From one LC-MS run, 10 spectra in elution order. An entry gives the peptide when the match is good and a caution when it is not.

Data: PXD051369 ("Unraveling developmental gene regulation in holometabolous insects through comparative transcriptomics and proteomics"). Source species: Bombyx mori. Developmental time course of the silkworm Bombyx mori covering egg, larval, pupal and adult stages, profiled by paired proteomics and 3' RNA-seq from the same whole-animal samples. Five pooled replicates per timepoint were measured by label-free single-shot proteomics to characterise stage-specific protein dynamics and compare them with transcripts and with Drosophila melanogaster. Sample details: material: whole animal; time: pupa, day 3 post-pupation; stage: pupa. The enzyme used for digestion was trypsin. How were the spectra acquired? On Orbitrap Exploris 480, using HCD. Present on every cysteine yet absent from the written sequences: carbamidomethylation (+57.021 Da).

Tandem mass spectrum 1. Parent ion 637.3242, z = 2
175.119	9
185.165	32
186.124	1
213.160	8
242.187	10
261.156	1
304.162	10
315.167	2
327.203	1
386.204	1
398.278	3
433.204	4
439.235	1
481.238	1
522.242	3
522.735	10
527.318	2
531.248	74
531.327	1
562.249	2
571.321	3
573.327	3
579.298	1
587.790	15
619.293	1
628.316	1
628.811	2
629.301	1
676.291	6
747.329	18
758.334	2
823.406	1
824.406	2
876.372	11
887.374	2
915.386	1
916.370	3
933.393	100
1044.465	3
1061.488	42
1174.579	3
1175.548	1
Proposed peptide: VLKGEANEEER - 99%
Ion assignments:
175.119	9	y(1)
185.165	32	a(2)
186.124	1	int(KG)
213.160	8	b(2)
242.187	10	int(LK)
261.156	1	n/a
304.162	10	y(2)
315.167	2	int(KGE)
327.203	1	n/a
386.204	1	int(KGEA)
398.278	3	b(4)
433.204	4	y(3)
439.235	1	n/a
481.238	1	n/a
522.242	3	y(9)-H2O(2+)
522.735	10	y(9)-NH3(2+)
527.318	2	b(5)
531.248	74	y(9)(2+)
531.327	1	n/a
562.249	2	y(4)
571.321	3	n/a
573.327	3	n/a
579.298	1	n/a
587.790	15	y(10)(2+)
619.293	1	n/a
628.316	1	parent-H2O(2+)
628.811	2	parent-NH3(2+)
629.301	1	n/a
676.291	6	y(5)
747.329	18	y(6)
758.334	2	n/a
823.406	1	n/a
824.406	2	n/a
876.372	11	y(7)
887.374	2	n/a
915.386	1	y(8)-H2O
916.370	3	y(8)-NH3
933.393	100	y(8)
1044.465	3	y(9)-NH3
1061.488	42	y(9)
1174.579	3	y(10)
1175.548	1	n/a

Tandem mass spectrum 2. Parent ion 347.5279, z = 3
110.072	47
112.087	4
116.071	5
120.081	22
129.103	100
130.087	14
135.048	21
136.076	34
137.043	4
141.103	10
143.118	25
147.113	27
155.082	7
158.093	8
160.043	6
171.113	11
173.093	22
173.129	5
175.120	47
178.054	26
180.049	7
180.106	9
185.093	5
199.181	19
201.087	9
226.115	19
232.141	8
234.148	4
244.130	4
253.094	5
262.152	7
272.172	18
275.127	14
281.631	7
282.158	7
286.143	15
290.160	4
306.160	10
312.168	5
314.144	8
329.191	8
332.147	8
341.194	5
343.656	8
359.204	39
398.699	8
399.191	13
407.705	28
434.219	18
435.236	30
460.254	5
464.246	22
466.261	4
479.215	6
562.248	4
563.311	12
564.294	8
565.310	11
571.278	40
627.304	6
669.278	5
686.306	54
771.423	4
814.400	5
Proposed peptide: LLKDHQMR - 99%
Ion assignments:
110.072	47	H immonium
112.087	4	R-NH3 immonium
116.071	5	n/a
120.081	22	n/a
129.103	100	n/a
130.087	14	n/a
135.048	21	n/a
136.076	34	n/a
137.043	4	n/a
141.103	10	n/a
143.118	25	n/a
147.113	27	n/a
155.082	7	n/a
158.093	8	y(1)-NH3
160.043	6	n/a
171.113	11	n/a
173.093	22	n/a
173.129	5	n/a
175.120	47	y(1)
178.054	26	n/a
180.049	7	n/a
180.106	9	n/a
185.093	5	n/a
199.181	19	a(2)
201.087	9	n/a
226.115	19	n/a
232.141	8	n/a
234.148	4	n/a
244.130	4	n/a
253.094	5	n/a
262.152	7	n/a
272.172	18	n/a
275.127	14	n/a
281.631	7	n/a
282.158	7	n/a
286.143	15	y(4)(2+)
290.160	4	n/a
306.160	10	y(2)
312.168	5	n/a
314.144	8	n/a
329.191	8	n/a
332.147	8	n/a
341.194	5	n/a
343.656	8	y(5)(2+)
359.204	39	b(6)-H2O(2+)
398.699	8	y(6)-H2O(2+)
399.191	13	y(6)-NH3(2+)
407.705	28	y(6)(2+)
434.219	18	y(3)
435.236	30	n/a
460.254	5	n/a
464.246	22	y(7)(2+)
466.261	4	n/a
479.215	6	n/a
562.248	4	n/a
563.311	12	n/a
564.294	8	n/a
565.310	11	n/a
571.278	40	y(4)
627.304	6	n/a
669.278	5	y(5)-NH3
686.306	54	y(5)
771.423	4	n/a
814.400	5	y(6)

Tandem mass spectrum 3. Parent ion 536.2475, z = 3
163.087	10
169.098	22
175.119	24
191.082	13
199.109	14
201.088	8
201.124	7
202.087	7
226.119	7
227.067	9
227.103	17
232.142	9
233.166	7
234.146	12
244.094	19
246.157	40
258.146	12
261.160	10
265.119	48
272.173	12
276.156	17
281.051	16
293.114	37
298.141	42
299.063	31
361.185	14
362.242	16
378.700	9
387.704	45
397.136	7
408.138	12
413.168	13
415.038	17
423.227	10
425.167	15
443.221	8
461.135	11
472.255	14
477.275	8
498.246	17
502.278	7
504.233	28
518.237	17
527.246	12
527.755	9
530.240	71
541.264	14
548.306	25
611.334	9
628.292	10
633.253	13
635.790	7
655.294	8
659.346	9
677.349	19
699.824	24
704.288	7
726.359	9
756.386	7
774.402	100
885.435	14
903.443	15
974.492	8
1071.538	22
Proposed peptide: YEDQPAEPEADKSK - 99%
Ion assignments:
163.087	10	n/a
169.098	22	int(PA)
175.119	24	n/a
191.082	13	n/a
199.109	14	int(EP-CO)
201.088	8	int(AE)
201.124	7	n/a
202.087	7	n/a
226.119	7	int(QP)
227.067	9	n/a
227.103	17	int(EP)
232.142	9	n/a
233.166	7	n/a
234.146	12	y(2)
244.094	19	int(DQ)
246.157	40	n/a
258.146	12	n/a
261.160	10	n/a
265.119	48	a(2)
272.173	12	n/a
276.156	17	n/a
281.051	16	n/a
293.114	37	b(2)
298.141	42	int(PAE)
299.063	31	n/a
361.185	14	n/a
362.242	16	y(3)
378.700	9	y(7)-H2O(2+)
387.704	45	y(7)(2+)
397.136	7	n/a
408.138	12	b(3)
413.168	13	int(PEAD)
415.038	17	n/a
423.227	10	n/a
425.167	15	n/a
443.221	8	y(8)-H2O(2+)
461.135	11	n/a
472.255	14	n/a
477.275	8	n/a
498.246	17	n/a
502.278	7	n/a
504.233	28	n/a
518.237	17	n/a
527.246	12	n/a
527.755	9	y(10)-NH3(2+)
530.240	71	parent-H2O(3+)
541.264	14	int(PEADK)
548.306	25	y(5)
611.334	9	n/a
628.292	10	int(PEADKS)
633.253	13	b(5)
635.790	7	n/a
655.294	8	n/a
659.346	9	n/a
677.349	19	y(6)
699.824	24	n/a
704.288	7	b(6)
726.359	9	n/a
756.386	7	y(7)-H2O
774.402	100	y(7)
885.435	14	y(8)-H2O
903.443	15	y(8)
974.492	8	y(9)
1071.538	22	y(10)

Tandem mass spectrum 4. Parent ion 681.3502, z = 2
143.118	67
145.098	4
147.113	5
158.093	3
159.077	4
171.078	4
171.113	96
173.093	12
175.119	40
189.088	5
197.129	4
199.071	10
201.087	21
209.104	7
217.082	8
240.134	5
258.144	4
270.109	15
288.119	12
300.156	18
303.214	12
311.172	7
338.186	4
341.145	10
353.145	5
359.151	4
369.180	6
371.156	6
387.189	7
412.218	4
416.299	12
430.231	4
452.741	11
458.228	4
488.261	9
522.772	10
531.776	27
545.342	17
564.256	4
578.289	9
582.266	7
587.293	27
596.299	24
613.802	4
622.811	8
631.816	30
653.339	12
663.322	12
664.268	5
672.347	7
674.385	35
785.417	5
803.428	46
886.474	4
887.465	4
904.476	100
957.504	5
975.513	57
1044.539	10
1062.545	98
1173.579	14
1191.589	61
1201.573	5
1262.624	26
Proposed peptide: VAESATEEEIKR - 99%
Ion assignments:
143.118	67	a(2)
145.098	4	int(AT-CO)
147.113	5	n/a
158.093	3	y(1)-NH3
159.077	4	int(SA)
171.078	4	n/a
171.113	96	b(2)
173.093	12	int(AT)
175.119	40	y(1)
189.088	5	int(ES-CO)
197.129	4	n/a
199.071	10	int(ES-H2O)
201.087	21	int(AE)
209.104	7	n/a
217.082	8	int(ES)
240.134	5	n/a
258.144	4	n/a
270.109	15	int(AES-H2O)
288.119	12	int(AES)
300.156	18	b(3)
303.214	12	y(2)
311.172	7	n/a
338.186	4	n/a
341.145	10	n/a
353.145	5	n/a
359.151	4	n/a
369.180	6	b(4)-H2O
371.156	6	n/a
387.189	7	b(4)
412.218	4	n/a
416.299	12	y(3)
430.231	4	a(5)
452.741	11	y(7)(2+)
458.228	4	b(5)
488.261	9	y(8)(2+)
522.772	10	y(9)-H2O(2+)
531.776	27	y(9)(2+)
545.342	17	y(4)
564.256	4	n/a
578.289	9	n/a
582.266	7	n/a
587.293	27	y(10)-H2O(2+)
596.299	24	y(10)(2+)
613.802	4	n/a
622.811	8	y(11)-H2O(2+)
631.816	30	y(11)(2+)
653.339	12	n/a
663.322	12	n/a
664.268	5	n/a
672.347	7	parent-H2O(2+)
674.385	35	y(5)
785.417	5	y(6)-H2O
803.428	46	y(6)
886.474	4	n/a
887.465	4	n/a
904.476	100	y(7)
957.504	5	y(8)-H2O
975.513	57	y(8)
1044.539	10	y(9)-H2O
1062.545	98	y(9)
1173.579	14	y(10)-H2O
1191.589	61	y(10)
1201.573	5	n/a
1262.624	26	y(11)

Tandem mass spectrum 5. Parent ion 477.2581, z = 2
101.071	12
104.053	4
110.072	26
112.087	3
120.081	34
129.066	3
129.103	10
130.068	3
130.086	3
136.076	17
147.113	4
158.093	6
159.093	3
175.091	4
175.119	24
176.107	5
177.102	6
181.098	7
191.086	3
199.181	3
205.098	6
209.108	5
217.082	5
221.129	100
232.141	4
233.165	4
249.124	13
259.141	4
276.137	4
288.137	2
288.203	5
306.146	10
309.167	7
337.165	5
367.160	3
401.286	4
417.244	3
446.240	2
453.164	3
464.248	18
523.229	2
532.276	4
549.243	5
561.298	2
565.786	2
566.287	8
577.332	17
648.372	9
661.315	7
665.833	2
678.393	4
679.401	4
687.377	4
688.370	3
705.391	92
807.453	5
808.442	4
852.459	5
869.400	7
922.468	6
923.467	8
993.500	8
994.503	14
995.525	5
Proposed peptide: TFGALSTTR - 99%
Ion assignments:
101.071	12	int(GA-CO)
104.053	4	n/a
110.072	26	n/a
112.087	3	R-NH3 immonium
120.081	34	F immonium
129.066	3	int(GA)
129.103	10	n/a
130.068	3	n/a
130.086	3	n/a
136.076	17	n/a
147.113	4	n/a
158.093	6	y(1)-NH3
159.093	3	n/a
175.091	4	n/a
175.119	24	y(1)
176.107	5	n/a
177.102	6	int(FG-CO)
181.098	7	n/a
191.086	3	n/a
199.181	3	n/a
205.098	6	int(FG)
209.108	5	n/a
217.082	5	n/a
221.129	100	a(2)
232.141	4	n/a
233.165	4	n/a
249.124	13	b(2)
259.141	4	y(2)-NH3
276.137	4	int(FGA)
288.137	2	b(3)-H2O
288.203	5	n/a
306.146	10	b(3)
309.167	7	n/a
337.165	5	n/a
367.160	3	n/a
401.286	4	n/a
417.244	3	n/a
446.240	2	y(4)-H2O
453.164	3	n/a
464.248	18	y(4)
523.229	2	n/a
532.276	4	n/a
549.243	5	n/a
561.298	2	n/a
565.786	2	n/a
566.287	8	n/a
577.332	17	y(5)
648.372	9	y(6)
661.315	7	n/a
665.833	2	n/a
678.393	4	n/a
679.401	4	n/a
687.377	4	y(7)-H2O
688.370	3	y(7)-NH3
705.391	92	y(7)
807.453	5	n/a
808.442	4	n/a
852.459	5	y(8)
869.400	7	n/a
922.468	6	n/a
923.467	8	n/a
993.500	8	n/a
994.503	14	n/a
995.525	5	n/a
Another precursor seems to contribute: VGAAHADEGGYILR [z=3] - y(2) 288.203, y(3) 401.286, y(6) 678.393, y(8) 922.468, y(9) 993.500

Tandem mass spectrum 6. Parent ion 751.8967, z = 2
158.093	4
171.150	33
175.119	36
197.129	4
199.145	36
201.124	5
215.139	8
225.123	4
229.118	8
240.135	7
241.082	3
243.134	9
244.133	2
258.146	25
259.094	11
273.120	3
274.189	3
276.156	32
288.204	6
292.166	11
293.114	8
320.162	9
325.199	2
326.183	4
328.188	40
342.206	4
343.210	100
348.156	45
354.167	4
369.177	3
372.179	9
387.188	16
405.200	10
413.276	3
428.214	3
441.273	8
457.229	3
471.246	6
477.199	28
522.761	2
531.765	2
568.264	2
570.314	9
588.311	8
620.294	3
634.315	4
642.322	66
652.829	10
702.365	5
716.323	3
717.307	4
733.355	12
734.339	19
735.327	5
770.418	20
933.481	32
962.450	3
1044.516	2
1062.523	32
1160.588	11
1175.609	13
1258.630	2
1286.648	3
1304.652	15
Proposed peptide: VVEIEYKPSDPAR - 99%
Ion assignments:
158.093	4	y(1)-NH3
171.150	33	a(2)
175.119	36	y(1)
197.129	4	n/a
199.145	36	b(2)
201.124	5	int(VE-CO)
215.139	8	int(EI-CO)
225.123	4	int(EI-H2O)
229.118	8	int(VE)
240.135	7	n/a
241.082	3	n/a
243.134	9	int(EI)
244.133	2	n/a
258.146	25	n/a
259.094	11	n/a
273.120	3	n/a
274.189	3	n/a
276.156	32	n/a
288.204	6	n/a
292.166	11	int(YK)
293.114	8	int(EY)
320.162	9	n/a
325.199	2	y(3)-H2O
326.183	4	y(3)-NH3
328.188	40	b(3)
342.206	4	int(VEI)
343.210	100	y(3)
348.156	45	n/a
354.167	4	int(EIE-H2O)
369.177	3	n/a
372.179	9	int(EIE)
387.188	16	n/a
405.200	10	n/a
413.276	3	a(4)
428.214	3	int(KPSD)
441.273	8	b(4)
457.229	3	n/a
471.246	6	int(VEIE)
477.199	28	n/a
522.761	2	y(9)-H2O(2+)
531.765	2	y(9)(2+)
568.264	2	n/a
570.314	9	b(5)
588.311	8	y(10)(2+)
620.294	3	n/a
634.315	4	n/a
642.322	66	y(6)
652.829	10	y(11)(2+)
702.365	5	y(12)(2+)
716.323	3	n/a
717.307	4	n/a
733.355	12	n/a
734.339	19	n/a
735.327	5	n/a
770.418	20	y(7)
933.481	32	y(8)
962.450	3	n/a
1044.516	2	y(9)-H2O
1062.523	32	y(9)
1160.588	11	b(10)
1175.609	13	y(10)
1258.630	2	n/a
1286.648	3	y(11)-H2O
1304.652	15	y(11)

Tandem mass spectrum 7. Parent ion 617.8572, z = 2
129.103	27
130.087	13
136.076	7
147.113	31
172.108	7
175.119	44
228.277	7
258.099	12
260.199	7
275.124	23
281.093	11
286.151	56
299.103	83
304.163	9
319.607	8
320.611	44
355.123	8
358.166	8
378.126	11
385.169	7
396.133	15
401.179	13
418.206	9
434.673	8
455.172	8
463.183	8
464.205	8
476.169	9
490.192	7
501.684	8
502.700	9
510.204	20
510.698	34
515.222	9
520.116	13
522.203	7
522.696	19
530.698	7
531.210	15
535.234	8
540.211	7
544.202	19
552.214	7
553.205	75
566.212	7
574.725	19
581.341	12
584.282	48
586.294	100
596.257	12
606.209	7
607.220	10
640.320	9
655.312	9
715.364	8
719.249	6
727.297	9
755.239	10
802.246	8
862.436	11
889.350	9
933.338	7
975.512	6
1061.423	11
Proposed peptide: HHQLAAGFLIK - 90%
Ion assignments:
129.103	27	y(1)-H2O
130.087	13	y(1)-NH3
136.076	7	n/a
147.113	31	y(1)
172.108	7	n/a
175.119	44	n/a
228.277	7	n/a
258.099	12	n/a
260.199	7	y(2)
275.124	23	b(2)
281.093	11	n/a
286.151	56	n/a
299.103	83	n/a
304.163	9	n/a
319.607	8	n/a
320.611	44	n/a
355.123	8	n/a
358.166	8	n/a
378.126	11	n/a
385.169	7	b(3)-H2O
396.133	15	n/a
401.179	13	n/a
418.206	9	n/a
434.673	8	n/a
455.172	8	n/a
463.183	8	n/a
464.205	8	n/a
476.169	9	n/a
490.192	7	n/a
501.684	8	n/a
502.700	9	n/a
510.204	20	n/a
510.698	34	n/a
515.222	9	n/a
520.116	13	n/a
522.203	7	n/a
522.696	19	n/a
530.698	7	n/a
531.210	15	n/a
535.234	8	n/a
540.211	7	n/a
544.202	19	n/a
552.214	7	n/a
553.205	75	n/a
566.212	7	n/a
574.725	19	n/a
581.341	12	n/a
584.282	48	n/a
586.294	100	n/a
596.257	12	n/a
606.209	7	n/a
607.220	10	n/a
640.320	9	b(6)-H2O
655.312	9	n/a
715.364	8	b(7)
719.249	6	n/a
727.297	9	n/a
755.239	10	n/a
802.246	8	n/a
862.436	11	b(8)
889.350	9	n/a
933.338	7	n/a
975.512	6	b(9)
1061.423	11	n/a

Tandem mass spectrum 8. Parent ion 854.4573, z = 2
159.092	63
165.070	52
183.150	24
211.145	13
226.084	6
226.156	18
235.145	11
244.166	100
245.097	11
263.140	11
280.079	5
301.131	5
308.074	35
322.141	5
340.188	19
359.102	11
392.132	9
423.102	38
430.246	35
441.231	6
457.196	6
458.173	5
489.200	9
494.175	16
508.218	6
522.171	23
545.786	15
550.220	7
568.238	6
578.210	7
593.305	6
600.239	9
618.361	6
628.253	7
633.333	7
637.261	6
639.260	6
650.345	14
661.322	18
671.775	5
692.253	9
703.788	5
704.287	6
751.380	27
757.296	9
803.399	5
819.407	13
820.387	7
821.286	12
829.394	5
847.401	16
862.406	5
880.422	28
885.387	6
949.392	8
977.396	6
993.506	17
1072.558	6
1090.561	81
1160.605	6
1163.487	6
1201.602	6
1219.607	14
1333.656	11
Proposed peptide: YVLTAAQCVTNLGVAK - 60%
Ion assignments:
159.092	63	n/a
165.070	52	n/a
183.150	24	n/a
211.145	13	n/a
226.084	6	n/a
226.156	18	n/a
235.145	11	a(2)
244.166	100	n/a
245.097	11	n/a
263.140	11	b(2)
280.079	5	n/a
301.131	5	n/a
308.074	35	n/a
322.141	5	n/a
340.188	19	n/a
359.102	11	n/a
392.132	9	n/a
423.102	38	n/a
430.246	35	n/a
441.231	6	n/a
457.196	6	n/a
458.173	5	n/a
489.200	9	n/a
494.175	16	n/a
508.218	6	n/a
522.171	23	n/a
545.786	15	n/a
550.220	7	n/a
568.238	6	n/a
578.210	7	n/a
593.305	6	n/a
600.239	9	n/a
618.361	6	n/a
628.253	7	n/a
633.333	7	n/a
637.261	6	n/a
639.260	6	n/a
650.345	14	n/a
661.322	18	n/a
671.775	5	n/a
692.253	9	n/a
703.788	5	n/a
704.287	6	n/a
751.380	27	n/a
757.296	9	n/a
803.399	5	n/a
819.407	13	n/a
820.387	7	n/a
821.286	12	n/a
829.394	5	n/a
847.401	16	n/a
862.406	5	n/a
880.422	28	n/a
885.387	6	n/a
949.392	8	n/a
977.396	6	n/a
993.506	17	n/a
1072.558	6	y(10)-NH3
1090.561	81	n/a
1160.605	6	y(11)
1163.487	6	n/a
1201.602	6	n/a
1219.607	14	n/a
1333.656	11	n/a

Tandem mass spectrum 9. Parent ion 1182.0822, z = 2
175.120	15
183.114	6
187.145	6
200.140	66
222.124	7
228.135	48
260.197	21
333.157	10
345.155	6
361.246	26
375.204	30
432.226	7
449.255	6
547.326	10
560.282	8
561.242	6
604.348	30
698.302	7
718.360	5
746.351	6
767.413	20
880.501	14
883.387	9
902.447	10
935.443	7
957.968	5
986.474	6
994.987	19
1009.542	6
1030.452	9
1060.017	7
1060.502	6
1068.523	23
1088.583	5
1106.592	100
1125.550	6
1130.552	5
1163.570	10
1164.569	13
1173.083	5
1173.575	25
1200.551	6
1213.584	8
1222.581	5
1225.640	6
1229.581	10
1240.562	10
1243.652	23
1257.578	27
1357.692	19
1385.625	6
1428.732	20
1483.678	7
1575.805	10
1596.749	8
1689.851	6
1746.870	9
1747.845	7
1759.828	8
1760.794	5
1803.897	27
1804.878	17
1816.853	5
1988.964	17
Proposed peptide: NLFGQGGNFANHPELYGWTIK - 99%
Ion assignments:
175.120	15	n/a
183.114	6	n/a
187.145	6	n/a
200.140	66	a(2)
222.124	7	n/a
228.135	48	b(2)
260.197	21	y(2)
333.157	10	int(FGQ)
345.155	6	int(GWT)
361.246	26	y(3)
375.204	30	b(3)
432.226	7	b(4)
449.255	6	n/a
547.326	10	y(4)
560.282	8	b(5)
561.242	6	n/a
604.348	30	y(5)
698.302	7	n/a
718.360	5	n/a
746.351	6	int(PELYGW)
767.413	20	y(6)
880.501	14	y(7)
883.387	9	n/a
902.447	10	y(16)(2+)
935.443	7	b(9)
957.968	5	y(17)-NH3(2+)
986.474	6	y(18)-NH3(2+)
994.987	19	y(18)(2+)
1009.542	6	y(8)
1030.452	9	n/a
1060.017	7	y(19)-NH3(2+)
1060.502	6	n/a
1068.523	23	y(19)(2+)
1088.583	5	y(9)-H2O
1106.592	100	y(9)
1125.550	6	n/a
1130.552	5	n/a
1163.570	10	n/a
1164.569	13	n/a
1173.083	5	parent-H2O(2+)
1173.575	25	parent-NH3(2+)
1200.551	6	n/a
1213.584	8	n/a
1222.581	5	n/a
1225.640	6	y(10)-H2O
1229.581	10	a(12)
1240.562	10	b(12)-NH3
1243.652	23	y(10)
1257.578	27	b(12)
1357.692	19	y(11)
1385.625	6	n/a
1428.732	20	y(12)
1483.678	7	b(14)
1575.805	10	y(13)
1596.749	8	b(15)
1689.851	6	y(14)
1746.870	9	y(15)
1747.845	7	n/a
1759.828	8	b(16)
1760.794	5	n/a
1803.897	27	y(16)
1804.878	17	n/a
1816.853	5	b(17)
1988.964	17	y(18)

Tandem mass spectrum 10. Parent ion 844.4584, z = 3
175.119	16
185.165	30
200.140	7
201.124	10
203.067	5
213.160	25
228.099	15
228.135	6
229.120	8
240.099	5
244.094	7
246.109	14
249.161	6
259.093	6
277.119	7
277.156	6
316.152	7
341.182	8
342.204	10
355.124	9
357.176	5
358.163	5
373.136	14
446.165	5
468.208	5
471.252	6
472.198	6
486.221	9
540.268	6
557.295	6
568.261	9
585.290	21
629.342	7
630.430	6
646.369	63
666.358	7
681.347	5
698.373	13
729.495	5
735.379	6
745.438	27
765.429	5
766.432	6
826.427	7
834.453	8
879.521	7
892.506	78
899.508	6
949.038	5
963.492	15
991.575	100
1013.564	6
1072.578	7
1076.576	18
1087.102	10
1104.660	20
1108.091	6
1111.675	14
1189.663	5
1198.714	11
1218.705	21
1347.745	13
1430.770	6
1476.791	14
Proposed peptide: SASLFEVVENEKSPADVVGLSLLK - 90%
Ion assignments:
175.119	16	n/a
185.165	30	n/a
200.140	7	n/a
201.124	10	n/a
203.067	5	n/a
213.160	25	n/a
228.099	15	b(3)-H2O
228.135	6	n/a
229.120	8	n/a
240.099	5	n/a
244.094	7	n/a
246.109	14	b(3)
249.161	6	n/a
259.093	6	n/a
277.119	7	n/a
277.156	6	n/a
316.152	7	n/a
341.182	8	b(4)-H2O
342.204	10	n/a
355.124	9	n/a
357.176	5	n/a
358.163	5	n/a
373.136	14	n/a
446.165	5	n/a
468.208	5	n/a
471.252	6	n/a
472.198	6	n/a
486.221	9	n/a
540.268	6	n/a
557.295	6	n/a
568.261	9	n/a
585.290	21	n/a
629.342	7	n/a
630.430	6	y(6)
646.369	63	n/a
666.358	7	n/a
681.347	5	n/a
698.373	13	n/a
729.495	5	y(7)
735.379	6	n/a
745.438	27	n/a
765.429	5	n/a
766.432	6	n/a
826.427	7	n/a
834.453	8	n/a
879.521	7	n/a
892.506	78	n/a
899.508	6	y(17)(2+)
949.038	5	y(18)(2+)
963.492	15	n/a
991.575	100	n/a
1013.564	6	y(19)(2+)
1072.578	7	n/a
1076.576	18	n/a
1087.102	10	y(20)(2+)
1104.660	20	n/a
1108.091	6	n/a
1111.675	14	y(11)
1189.663	5	n/a
1198.714	11	y(12)
1218.705	21	n/a
1347.745	13	n/a
1430.770	6	n/a
1476.791	14	n/a
Another precursor seems to contribute: IVEENIVFVPLNFR [z=2] - y(1) 175.119, b(2) 213.160, b(3) 342.204, b(4) 471.252, b(5) 585.290, y(5) 646.369, b(6) 698.373, y(6) 745.438, y(7) 892.506, y(8) 991.575, y(9) 1104.660, y(10) 1218.705, y(11) 1347.745, y(12) 1476.791